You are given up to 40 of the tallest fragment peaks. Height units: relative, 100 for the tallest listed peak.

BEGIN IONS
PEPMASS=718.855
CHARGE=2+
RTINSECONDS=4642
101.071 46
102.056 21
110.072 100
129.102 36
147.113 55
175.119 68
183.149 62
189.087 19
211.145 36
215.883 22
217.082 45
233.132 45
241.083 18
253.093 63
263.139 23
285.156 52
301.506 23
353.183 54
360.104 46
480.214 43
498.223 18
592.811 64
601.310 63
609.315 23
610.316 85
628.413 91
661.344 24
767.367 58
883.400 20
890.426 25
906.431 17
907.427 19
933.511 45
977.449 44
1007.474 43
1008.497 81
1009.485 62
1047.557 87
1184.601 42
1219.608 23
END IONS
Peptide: DHHNSWTVATLR, fairly confident, 90%
Formula: C62H93N21O19
Theoretical neutral mass: 1435.6957 Da
Bonds covered: 5 of 11
Order taken from the database: S5-L11
Peak annotations:
175.12 y(1)
933.51 y(8)
1047.56 y(9)
1184.60 y(10)
592.81 y(10)²⁺
661.34 y(11)²⁺
253.09 b(2)
480.21 b(8)-H2O²⁺
110.07 imm H

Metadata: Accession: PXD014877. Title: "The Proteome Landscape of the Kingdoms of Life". Sample details: organism: Gallus gallus; fraction: high-pH fraction 7. Protein cleavage by trypsin. Spectra from Q Exactive, fragmentation method HCD.